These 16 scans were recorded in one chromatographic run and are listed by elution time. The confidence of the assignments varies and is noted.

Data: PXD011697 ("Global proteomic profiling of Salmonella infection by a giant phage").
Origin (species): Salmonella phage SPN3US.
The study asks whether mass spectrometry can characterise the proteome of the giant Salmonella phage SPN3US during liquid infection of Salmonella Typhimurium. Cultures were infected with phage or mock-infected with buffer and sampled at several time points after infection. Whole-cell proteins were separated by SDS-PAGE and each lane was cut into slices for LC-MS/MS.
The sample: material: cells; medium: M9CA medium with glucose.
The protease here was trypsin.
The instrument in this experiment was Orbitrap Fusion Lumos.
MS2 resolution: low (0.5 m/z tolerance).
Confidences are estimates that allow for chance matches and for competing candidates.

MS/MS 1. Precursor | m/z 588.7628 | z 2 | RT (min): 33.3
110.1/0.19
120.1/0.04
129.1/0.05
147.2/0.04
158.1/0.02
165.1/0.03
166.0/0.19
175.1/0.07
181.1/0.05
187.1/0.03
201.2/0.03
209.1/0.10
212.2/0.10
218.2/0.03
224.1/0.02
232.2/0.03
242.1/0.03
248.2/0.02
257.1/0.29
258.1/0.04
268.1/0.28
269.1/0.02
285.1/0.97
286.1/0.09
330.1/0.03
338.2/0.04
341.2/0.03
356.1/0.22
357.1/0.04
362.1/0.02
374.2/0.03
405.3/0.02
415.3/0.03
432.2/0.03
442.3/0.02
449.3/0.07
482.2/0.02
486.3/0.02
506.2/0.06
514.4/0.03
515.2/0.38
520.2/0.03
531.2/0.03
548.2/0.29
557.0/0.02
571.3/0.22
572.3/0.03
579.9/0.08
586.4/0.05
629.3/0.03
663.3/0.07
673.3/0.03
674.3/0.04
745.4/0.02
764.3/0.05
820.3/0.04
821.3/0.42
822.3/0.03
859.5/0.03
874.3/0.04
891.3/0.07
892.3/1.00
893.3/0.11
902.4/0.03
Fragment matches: 110.1 [imm. H], 158.1 [y1-NH3], 175.1 [y1], 232.2 [y2], 257.1 [a2], 268.1 [b2-NH3], 285.1 [b2], 338.2 [b3-H2O], 356.1 [b3], 357.1 [b3 isotope], 432.2 [y4-NH3], 449.3 [y4], 514.4 [b5], 515.2 [y10++], 531.2 [y5-NH3], 548.2 [y5], 579.9 [precursor-H2O++], 629.3 [b6], 663.3 [y6], 764.3 [y7], 821.3 [y8], 822.3 [y8 isotope], 874.3 [y9-H2O], 892.3 [y9], 893.3 [y9 isotope]
What it could be:
1) FHAGTN(deam)VGC(cam)GR, probability 99%
Modified residues: deamidation on N6 and carbamidomethylation on C9
Precursor error: -2.7 ppm
Matched intensity: 73%
Stretches of unproven order: G8-C9

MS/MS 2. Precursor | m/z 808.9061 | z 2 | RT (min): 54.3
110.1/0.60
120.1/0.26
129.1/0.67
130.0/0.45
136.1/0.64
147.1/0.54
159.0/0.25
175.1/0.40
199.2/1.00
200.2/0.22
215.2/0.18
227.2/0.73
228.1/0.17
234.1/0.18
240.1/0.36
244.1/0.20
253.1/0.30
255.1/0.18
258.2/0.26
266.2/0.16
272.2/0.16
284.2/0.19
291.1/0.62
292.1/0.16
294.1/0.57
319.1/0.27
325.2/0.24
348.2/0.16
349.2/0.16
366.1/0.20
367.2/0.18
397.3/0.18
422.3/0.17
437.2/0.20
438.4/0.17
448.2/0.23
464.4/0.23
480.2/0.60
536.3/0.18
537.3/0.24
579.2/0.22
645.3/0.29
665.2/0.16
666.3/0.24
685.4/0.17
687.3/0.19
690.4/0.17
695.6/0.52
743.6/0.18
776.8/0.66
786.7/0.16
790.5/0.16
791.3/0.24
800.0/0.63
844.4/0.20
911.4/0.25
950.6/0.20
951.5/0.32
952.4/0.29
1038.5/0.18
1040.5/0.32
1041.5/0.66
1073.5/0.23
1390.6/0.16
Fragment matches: 110.1 [imm. H], 120.1 [imm. F], 129.1 [y1-H2O], 147.1 [y1], 159.0 [imm. W], 199.2 [a2], 227.2 [b2], 294.1 [y2], 397.3 [b4-H2O], 480.2 [y3], 537.3 [y8++], 579.2 [y4], 645.3 [y10++], 690.4 [y5-NH3], 695.6 [y11++], 800.0 [precursor-H2O++], 844.4 [y6], 1038.5 [b9], 1073.5 [y8], 1390.6 [y11]
What it could be:
1) ILTSENN(deam)HQVWFK, probability 50%
2) ILTSEN(deam)NHQVWFK, probability 45%

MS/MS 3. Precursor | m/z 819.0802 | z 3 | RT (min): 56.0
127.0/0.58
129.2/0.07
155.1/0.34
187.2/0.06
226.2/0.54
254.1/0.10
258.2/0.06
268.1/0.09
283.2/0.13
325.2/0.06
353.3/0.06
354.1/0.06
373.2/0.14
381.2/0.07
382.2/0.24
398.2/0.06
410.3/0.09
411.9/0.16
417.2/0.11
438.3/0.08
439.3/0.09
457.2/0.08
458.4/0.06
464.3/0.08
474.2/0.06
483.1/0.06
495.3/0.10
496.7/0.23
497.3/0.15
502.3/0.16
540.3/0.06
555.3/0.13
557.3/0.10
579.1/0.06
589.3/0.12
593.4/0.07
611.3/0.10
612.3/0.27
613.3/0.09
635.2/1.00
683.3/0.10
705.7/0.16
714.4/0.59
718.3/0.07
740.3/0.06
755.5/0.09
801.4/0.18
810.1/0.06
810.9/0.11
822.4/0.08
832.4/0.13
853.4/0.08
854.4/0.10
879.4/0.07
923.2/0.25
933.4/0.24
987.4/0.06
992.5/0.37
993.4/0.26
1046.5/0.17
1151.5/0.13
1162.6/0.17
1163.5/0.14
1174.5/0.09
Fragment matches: -
What it could be: none found

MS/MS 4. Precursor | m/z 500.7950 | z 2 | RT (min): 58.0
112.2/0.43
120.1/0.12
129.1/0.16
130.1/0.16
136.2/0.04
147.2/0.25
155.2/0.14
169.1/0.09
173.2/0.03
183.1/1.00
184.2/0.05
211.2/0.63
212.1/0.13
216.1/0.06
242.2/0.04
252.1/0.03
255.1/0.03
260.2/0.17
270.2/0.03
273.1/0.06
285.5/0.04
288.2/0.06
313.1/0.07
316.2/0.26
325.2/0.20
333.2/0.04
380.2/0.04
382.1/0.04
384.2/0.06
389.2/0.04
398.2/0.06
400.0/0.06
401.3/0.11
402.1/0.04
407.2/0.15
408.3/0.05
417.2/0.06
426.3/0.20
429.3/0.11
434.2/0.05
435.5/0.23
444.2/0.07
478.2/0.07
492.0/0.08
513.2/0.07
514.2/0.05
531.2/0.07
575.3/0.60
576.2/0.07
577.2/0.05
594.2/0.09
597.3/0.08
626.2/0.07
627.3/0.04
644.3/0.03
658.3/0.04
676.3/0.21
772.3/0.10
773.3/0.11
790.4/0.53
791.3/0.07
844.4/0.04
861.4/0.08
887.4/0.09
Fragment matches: 112.2 [a1], 120.1 [imm. F], 129.1 [y1-H2O], 130.1 [y1-NH3], 147.2 [y1], 183.1 [a2], 211.2 [b2], 242.2 [y2-H2O], 260.2 [y2], 288.2 [y5++], 325.2 [b3], 389.2 [y3-H2O], 398.2 [a4], 407.2 [y3], 426.3 [b4], 478.2 [y4], 575.3 [y5], 594.2 [b6], 658.3 [y6-H2O], 676.3 [y6], 772.3 [y7-H2O], 773.3 [y7-NH3], 790.4 [y7], 791.3 [y7 isotope], 844.4 [y8-NH3], 861.4 [y8]
What it could be:
1) (+26)-IANTPAFIK, probability 85%
2) anything else, probability 15%
Modified residues: an acetaldehyde adduct on the N-terminus
Precursor error: +0.1 ppm
Matched intensity: 67%
Stretches of unproven order: none

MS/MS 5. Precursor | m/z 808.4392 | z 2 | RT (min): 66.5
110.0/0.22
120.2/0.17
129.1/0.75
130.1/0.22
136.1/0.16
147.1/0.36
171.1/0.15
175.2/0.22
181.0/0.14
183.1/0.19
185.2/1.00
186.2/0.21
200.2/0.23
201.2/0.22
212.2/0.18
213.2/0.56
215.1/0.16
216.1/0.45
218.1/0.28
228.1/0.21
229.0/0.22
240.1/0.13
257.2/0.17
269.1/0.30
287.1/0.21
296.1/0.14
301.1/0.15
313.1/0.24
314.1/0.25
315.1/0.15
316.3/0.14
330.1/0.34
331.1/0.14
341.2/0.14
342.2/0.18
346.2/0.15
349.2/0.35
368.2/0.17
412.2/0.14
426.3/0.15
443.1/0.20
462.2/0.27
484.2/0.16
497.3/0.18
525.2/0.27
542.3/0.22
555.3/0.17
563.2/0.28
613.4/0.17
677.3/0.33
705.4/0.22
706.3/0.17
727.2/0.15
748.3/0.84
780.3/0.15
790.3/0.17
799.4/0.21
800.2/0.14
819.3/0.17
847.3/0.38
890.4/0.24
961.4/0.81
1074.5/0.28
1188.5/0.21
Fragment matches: 129.1 [y1-H2O], 147.1 [y1], 185.2 [a2], 213.2 [b2], 218.1 [y2], 296.1 [b3-H2O], 314.1 [b3], 349.2 [y3], 462.2 [y4], 525.2 [b5-NH3], 542.3 [b5], 563.2 [y5], 677.3 [y6], 748.3 [y7], 799.4 [precursor-H2O++], 847.3 [y8], 961.4 [y9], 1074.5 [y10], 1188.5 [y11]
What it could be:
1) IVTNNLNVANTLMAK, probability 90%
Modified residues: none
Precursor error: -7.7 ppm
Matched intensity: 48%
Stretches of unproven order: I1-V2

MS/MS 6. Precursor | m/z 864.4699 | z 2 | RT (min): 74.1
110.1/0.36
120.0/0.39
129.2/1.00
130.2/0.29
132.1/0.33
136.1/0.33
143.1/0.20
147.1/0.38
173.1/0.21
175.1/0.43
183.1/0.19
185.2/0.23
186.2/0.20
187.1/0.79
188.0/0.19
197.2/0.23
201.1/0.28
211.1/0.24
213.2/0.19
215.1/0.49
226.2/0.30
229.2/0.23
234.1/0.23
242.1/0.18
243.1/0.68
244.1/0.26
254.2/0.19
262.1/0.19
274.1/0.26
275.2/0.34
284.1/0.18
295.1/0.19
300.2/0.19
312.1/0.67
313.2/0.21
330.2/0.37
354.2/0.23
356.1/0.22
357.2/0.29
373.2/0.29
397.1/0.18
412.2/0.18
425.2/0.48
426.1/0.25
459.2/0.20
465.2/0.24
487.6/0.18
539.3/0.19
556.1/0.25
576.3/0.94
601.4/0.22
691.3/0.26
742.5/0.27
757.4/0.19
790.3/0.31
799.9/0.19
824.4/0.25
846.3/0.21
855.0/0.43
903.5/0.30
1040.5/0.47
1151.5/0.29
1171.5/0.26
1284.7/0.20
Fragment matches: 110.1 [imm. H], 120.0 [imm. F], 147.1 [y1], 215.1 [a2], 243.1 [b2], 275.2 [y2], 312.1 [b3-H2O], 330.2 [b3], 425.2 [b4-H2O], 539.3 [b5-NH3], 556.1 [b5], 576.3 [y5], 691.3 [y6], 790.3 [y7], 824.4 [b7], 855.0 [precursor-H2O++], 903.5 [y8], 1040.5 [y9], 1151.5 [b10], 1171.5 [y10], 1284.7 [y11]
What it could be:
1) NQSILMHLVDGPFKK as its M+1 isotope, probability 99%
Modified residues: none
Matched intensity: 43%
Stretches of unproven order: N1-Q2, G11-F13

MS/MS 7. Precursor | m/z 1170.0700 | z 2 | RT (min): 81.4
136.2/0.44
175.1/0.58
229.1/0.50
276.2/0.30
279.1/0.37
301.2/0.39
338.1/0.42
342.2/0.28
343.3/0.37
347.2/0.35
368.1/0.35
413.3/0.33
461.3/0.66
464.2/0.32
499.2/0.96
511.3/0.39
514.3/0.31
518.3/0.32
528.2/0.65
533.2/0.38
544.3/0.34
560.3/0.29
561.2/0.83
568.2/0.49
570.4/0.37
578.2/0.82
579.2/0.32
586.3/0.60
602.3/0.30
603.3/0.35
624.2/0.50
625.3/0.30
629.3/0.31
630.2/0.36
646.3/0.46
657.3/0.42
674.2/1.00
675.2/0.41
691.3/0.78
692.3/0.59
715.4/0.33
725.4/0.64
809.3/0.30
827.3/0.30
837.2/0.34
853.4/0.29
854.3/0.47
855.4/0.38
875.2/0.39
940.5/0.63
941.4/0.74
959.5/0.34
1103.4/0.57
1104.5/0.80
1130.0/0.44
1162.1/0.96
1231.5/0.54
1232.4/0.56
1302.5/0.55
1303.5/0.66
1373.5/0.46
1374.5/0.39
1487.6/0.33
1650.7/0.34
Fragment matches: 136.2 [imm. Y], 301.2 [b3], 347.2 [y3], 528.2 [b5], 560.3 [y5-NH3], 674.2 [b6-NH3], 675.2 [b6-NH3 isotope], 691.3 [b6], 1104.5 [y9 or b11]
What it could be:
1) TAQQVYN(deam)GLAGMWLVEDDISK, probability 20%
2) SLALRRASGC(cam)PVC(cam)GGQHANSIQ, probability 5%
3) TAQQVYNGLAGMWLVEDDISK as its M+1 isotope, probability 5%
4) anything else, probability 70%

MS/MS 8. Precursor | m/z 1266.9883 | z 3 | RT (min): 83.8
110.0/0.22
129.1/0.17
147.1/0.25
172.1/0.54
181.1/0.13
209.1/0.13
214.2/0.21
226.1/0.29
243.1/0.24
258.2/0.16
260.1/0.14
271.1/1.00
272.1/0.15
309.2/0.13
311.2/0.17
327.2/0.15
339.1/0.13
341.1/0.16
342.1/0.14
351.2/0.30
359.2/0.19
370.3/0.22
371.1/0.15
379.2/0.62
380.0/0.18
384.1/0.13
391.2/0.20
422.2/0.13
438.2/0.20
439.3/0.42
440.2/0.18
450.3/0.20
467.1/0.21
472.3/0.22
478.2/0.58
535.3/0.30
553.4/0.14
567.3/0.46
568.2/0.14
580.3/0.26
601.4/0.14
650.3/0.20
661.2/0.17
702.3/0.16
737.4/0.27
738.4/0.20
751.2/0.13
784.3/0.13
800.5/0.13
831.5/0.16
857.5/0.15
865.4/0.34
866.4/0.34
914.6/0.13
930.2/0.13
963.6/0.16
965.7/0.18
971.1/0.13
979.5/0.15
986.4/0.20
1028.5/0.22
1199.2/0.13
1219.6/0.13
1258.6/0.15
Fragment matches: -
What it could be: no reliable match

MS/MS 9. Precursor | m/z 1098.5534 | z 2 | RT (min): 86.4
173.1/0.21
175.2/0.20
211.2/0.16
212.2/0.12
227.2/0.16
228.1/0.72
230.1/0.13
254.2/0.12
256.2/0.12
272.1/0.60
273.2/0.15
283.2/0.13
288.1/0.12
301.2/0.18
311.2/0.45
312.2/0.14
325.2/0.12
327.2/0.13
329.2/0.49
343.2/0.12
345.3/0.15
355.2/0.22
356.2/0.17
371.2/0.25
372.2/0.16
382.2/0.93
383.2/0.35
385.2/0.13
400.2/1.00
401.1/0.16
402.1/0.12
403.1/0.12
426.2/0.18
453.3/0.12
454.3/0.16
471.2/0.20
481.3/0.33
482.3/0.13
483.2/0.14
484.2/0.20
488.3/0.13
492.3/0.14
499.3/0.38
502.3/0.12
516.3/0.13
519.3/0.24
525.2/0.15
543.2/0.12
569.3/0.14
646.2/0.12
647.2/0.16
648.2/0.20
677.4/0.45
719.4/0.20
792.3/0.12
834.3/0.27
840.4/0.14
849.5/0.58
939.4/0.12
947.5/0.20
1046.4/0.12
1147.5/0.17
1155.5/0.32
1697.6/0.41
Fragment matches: 175.2 [y1], 211.2 [b2-NH3], 228.1 [b2], 288.1 [y2], 301.2 [a3], 311.2 [b3-H2O], 327.2 [y3-H2O], 329.2 [b3], 345.3 [y3], 382.2 [b4-H2O], 400.2 [b4], 401.1 [b4 isotope], 471.2 [a5], 481.3 [b5-H2O], 492.3 [y4], 499.3 [b5], 569.3 [y10-H2O++], 677.4 [y6], 792.3 [y7], 849.5 [y16++], 939.4 [y8], 1155.5 [y10], 1697.6 [y16]
What it could be:
1) VQTAVPGTSTVSQ(deam)FDNAFGIR, probability 98%
Modified residues: deamidation on Q13
Precursor error: +2.9 ppm
Matched intensity: 53%
Source protein: Uncharacterized protein (SPN3US_0022, G5DEB5)
Residues: 34-54
Stretches of unproven order: V1-Q2, P6-V11, S12-Q13, N16-A17

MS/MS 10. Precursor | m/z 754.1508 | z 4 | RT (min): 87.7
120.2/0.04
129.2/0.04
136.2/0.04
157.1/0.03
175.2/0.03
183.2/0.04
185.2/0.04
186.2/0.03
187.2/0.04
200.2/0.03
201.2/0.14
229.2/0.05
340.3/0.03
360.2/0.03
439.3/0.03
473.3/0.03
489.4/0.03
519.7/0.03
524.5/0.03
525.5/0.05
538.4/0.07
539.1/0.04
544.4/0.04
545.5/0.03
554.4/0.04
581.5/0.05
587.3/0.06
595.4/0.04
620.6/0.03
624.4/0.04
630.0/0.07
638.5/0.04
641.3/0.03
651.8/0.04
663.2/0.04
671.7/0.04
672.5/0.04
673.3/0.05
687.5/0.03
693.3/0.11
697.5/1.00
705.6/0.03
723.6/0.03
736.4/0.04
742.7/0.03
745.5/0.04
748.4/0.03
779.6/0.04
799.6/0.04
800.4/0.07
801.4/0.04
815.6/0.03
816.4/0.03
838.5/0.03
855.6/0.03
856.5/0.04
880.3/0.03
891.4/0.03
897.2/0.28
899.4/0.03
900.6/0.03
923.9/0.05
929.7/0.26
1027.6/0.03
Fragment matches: 175.2 [y1], 201.2 [a2], 360.2 [y3], 473.3 [y4], 544.4 [y5], 672.5 [y6], 799.6 [y14++], 800.4 [y7], 897.2 [y25+++ or y16-NH3++], 899.4 [y8], 929.7 [b18++], 1027.6 [y9]
What it could be:
1) DLPPEERPAAGAVINAAK(cam)EQVQQALNAR, probability 70%
2) anything else, probability 30%

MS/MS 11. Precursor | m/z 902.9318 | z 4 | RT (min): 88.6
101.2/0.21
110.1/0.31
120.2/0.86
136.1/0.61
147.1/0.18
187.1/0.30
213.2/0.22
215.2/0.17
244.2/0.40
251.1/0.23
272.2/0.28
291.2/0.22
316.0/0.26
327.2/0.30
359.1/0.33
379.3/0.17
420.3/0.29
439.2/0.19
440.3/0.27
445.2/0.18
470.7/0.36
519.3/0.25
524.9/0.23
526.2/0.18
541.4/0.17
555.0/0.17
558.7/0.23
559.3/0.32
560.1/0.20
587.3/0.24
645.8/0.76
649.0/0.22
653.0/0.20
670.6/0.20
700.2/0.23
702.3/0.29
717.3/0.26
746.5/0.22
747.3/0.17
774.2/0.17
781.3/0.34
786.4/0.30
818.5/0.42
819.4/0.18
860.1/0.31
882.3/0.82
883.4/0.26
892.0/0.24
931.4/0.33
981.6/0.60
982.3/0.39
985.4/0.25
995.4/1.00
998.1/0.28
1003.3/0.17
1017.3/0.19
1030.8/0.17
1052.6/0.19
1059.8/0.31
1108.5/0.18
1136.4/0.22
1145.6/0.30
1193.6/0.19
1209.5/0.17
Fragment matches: 110.1 [imm. H], 120.2 [imm. F], 136.1 [imm. Y], 147.1 [y1], 187.1 [y2-NH3], 291.2 [y3], 327.2 [b4], 420.3 [y4], 440.3 [b5], 519.3 [y5], 555.0 [y10++], 781.3 [y7], 860.1 [b18++], 882.3 [y8], 883.4 [y8 isotope], 981.6 [b20++], 995.4 [y9], 1108.5 [y10], 1136.4 [b22++], 1209.5 [y11]
What it could be:
1) TPGAIMLGGGNPAHIPAM(diox)QDYFQTLLTDM(ox)VESGK, probability 20%
2) TPGAIM(diox)LGGGNPAHIPAMQDYFQTLLTDM(ox)VESGK, probability 15%
3) anything else, probability 65%

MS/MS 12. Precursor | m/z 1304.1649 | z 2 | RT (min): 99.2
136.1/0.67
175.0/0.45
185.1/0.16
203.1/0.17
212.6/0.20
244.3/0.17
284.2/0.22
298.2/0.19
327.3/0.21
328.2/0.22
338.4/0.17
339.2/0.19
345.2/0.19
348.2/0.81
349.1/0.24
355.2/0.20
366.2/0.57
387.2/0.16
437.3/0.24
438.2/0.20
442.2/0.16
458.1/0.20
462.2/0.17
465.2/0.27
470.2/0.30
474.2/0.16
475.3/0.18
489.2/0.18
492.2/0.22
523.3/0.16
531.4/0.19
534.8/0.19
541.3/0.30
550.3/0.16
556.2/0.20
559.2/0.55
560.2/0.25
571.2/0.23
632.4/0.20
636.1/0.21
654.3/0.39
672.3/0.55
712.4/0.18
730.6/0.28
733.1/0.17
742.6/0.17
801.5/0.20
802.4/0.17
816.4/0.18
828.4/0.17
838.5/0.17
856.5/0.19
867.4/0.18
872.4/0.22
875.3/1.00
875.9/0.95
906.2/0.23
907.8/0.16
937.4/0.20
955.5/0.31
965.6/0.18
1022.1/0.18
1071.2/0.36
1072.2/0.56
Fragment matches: 136.1 [imm. Y], 175.0 [y1 or a2], 185.1 [b2-H2O], 203.1 [b2], 328.2 [y3-NH3], 345.2 [y3], 348.2 [b3-H2O], 366.2 [b3], 437.3 [a4], 458.1 [y4], 465.2 [b4], 541.3 [y5-H2O], 559.2 [y5], 560.2 [y5 isotope], 801.5 [y7], 872.4 [y8], 1071.2 [y20++]
What it could be:
1) TTYVPDDFTGSLHDALAIETLGIR as its M+2 isotope, probability 90%
Modified residues: none
Matched intensity: 33%
Source protein: Receptor-recognising protein Gp38 domain-containing protein (SPN3US_0155, G5DEP8)
Residues: 235-258
Stretches of unproven order: P5-L16, I18-E19, G22-R24

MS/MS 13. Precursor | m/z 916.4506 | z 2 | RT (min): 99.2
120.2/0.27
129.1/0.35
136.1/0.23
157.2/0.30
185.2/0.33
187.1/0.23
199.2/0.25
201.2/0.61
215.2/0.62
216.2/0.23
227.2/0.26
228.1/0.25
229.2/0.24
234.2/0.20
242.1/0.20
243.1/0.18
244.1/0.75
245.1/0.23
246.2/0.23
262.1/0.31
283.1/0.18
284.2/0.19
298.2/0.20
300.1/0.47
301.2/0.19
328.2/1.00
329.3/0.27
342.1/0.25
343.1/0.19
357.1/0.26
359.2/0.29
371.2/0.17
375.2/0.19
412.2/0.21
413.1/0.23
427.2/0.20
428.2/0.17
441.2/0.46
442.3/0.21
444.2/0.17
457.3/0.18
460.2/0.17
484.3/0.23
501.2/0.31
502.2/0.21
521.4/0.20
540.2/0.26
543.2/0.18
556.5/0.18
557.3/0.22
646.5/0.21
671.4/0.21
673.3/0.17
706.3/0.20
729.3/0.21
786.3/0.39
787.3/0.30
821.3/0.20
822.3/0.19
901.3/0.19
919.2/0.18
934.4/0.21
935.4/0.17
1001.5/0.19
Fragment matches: -
What it could be: no peptide assigned

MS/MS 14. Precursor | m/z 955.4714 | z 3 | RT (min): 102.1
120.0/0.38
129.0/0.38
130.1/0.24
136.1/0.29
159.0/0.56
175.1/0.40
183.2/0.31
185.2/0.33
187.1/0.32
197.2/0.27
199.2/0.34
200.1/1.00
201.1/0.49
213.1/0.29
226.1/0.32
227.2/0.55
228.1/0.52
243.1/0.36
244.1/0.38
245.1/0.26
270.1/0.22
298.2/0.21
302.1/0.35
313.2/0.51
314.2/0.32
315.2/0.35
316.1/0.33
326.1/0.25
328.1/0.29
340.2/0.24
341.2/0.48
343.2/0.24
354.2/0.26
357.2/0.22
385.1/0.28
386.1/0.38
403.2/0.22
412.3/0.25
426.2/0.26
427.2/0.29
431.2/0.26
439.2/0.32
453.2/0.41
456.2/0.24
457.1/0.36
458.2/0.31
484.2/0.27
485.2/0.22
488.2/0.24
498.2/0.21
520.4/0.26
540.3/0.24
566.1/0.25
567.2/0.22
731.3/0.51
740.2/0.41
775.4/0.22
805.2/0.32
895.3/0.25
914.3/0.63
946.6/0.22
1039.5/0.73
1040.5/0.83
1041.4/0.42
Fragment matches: 120.0 [imm. F], 129.0 [y1-H2O], 226.1 [y2-H2O], 227.2 [b4++], 244.1 [y2], 354.2 [y3-H2O], 453.2 [b4], 540.3 [b5], 740.2 [b7], 775.4 [y20+++], 1039.5 [b18++]
What it could be:
1) NSNHSSINTNEFLC(cam)TTRTVTTIQPK as its M+1 isotope, probability 90%
Modified residues: carbamidomethylation on C14
Matched intensity: 19%
Stretches of unproven order: N1-H4, S6-I7, N8-T18, V19-Q23, P24-K25

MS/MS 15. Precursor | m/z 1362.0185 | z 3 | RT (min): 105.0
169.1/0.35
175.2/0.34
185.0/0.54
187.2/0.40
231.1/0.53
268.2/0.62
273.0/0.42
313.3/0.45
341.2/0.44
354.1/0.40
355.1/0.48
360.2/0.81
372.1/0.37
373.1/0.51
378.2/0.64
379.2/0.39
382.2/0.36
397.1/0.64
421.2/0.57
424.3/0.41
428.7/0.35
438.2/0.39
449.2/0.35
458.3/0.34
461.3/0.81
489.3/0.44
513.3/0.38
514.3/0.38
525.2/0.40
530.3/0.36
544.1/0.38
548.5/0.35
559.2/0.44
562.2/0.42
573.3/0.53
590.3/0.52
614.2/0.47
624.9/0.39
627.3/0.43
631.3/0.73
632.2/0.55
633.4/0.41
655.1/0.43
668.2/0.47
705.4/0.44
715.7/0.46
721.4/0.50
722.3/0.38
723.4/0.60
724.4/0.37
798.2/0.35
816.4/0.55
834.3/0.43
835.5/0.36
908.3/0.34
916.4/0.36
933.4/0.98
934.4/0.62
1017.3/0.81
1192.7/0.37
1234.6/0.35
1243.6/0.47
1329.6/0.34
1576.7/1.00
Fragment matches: 175.2 [y1], 185.0 [b2], 360.2 [y3], 461.3 [y4], 562.2 [b5], 590.3 [y5], 631.3 [b6-H2O], 834.3 [b8], 933.4 [b9], 934.4 [b9 isotope], 1192.7 [y10], 1576.7 [b30++]
What it could be:
1) LATEFSGQVPVLNAGDGSNQHPTQTLLDLFTIQETQGR as its M+1 isotope, probability 45%
2) LATEFSGQVPVLNAGDGSN(deam)QHPTQTLLDLFTIQETQGR, probability 15%
3) LATEFSGQVPVLNAGDGSNQHPTQ(deam)TLLDLFTIQETQGR, probability 10%
4) LATEFSGQVPVLNAGDGSNQ(deam)HPTQTLLDLFTIQETQGR, probability 10%
5) anything else, probability 20%

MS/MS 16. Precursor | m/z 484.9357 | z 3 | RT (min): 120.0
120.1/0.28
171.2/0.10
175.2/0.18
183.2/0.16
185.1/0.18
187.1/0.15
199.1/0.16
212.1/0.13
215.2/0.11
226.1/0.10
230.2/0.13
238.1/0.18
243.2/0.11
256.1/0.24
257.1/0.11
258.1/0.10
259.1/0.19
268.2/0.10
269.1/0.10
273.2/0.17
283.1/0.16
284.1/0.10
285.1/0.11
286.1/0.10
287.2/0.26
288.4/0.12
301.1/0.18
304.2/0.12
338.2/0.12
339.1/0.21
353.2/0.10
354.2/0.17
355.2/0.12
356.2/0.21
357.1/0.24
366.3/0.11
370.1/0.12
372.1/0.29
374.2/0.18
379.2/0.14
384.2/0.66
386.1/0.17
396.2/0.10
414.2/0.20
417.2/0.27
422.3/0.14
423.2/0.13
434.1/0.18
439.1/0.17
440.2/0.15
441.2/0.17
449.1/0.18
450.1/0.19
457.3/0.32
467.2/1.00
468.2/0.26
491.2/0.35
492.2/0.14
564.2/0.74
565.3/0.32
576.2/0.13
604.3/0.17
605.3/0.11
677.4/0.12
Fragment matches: 120.1 [imm. F], 285.1 [b2-H2O], 304.2 [y2], 338.2 [b6++], 417.2 [y3], 434.1 [b3], 491.2 [b4], 492.2 [b4 isotope], 564.2 [y4], 565.3 [y4 isotope], 576.2 [a5 or y10++], 604.3 [b5], 677.4 [y5]
What it could be:
1) (ac)-IFMGLATIFLER, probability 85%
2) anything else, probability 15%
Modified residues: acetylation on the N-terminus
Precursor error: +0.4 ppm
Matched intensity: 24%
Stretches of unproven order: I1-M3, E11-R12